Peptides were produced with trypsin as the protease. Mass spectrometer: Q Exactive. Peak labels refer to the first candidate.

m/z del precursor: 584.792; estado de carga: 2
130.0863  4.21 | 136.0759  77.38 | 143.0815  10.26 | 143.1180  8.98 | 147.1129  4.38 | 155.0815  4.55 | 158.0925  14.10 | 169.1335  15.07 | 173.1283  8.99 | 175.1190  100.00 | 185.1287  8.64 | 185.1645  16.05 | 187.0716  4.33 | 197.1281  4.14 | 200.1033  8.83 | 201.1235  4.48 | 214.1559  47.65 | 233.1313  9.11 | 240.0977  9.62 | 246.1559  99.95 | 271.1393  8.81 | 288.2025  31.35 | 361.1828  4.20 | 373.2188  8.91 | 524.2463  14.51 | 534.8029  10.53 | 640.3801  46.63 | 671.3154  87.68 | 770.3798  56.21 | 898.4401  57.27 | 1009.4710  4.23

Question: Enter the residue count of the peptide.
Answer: The peptide has 10 residues.

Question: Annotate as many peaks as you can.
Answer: y1 +R 175.1190, y2 +A 246.1559, y3 +D 361.1828, y4 +Y 524.2463, y5 +F 671.3154, y6 +V 770.3798, y7 +Q 898.4401, b2 +AA 143.0815, b3 +Q 271.1393, y1-17 158.0925, y8-17 1009.4710, internal-DA 187.0716, internal-AQ 200.1033, immonium Y 136.0759

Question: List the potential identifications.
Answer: AAQQVFYDAR (firm)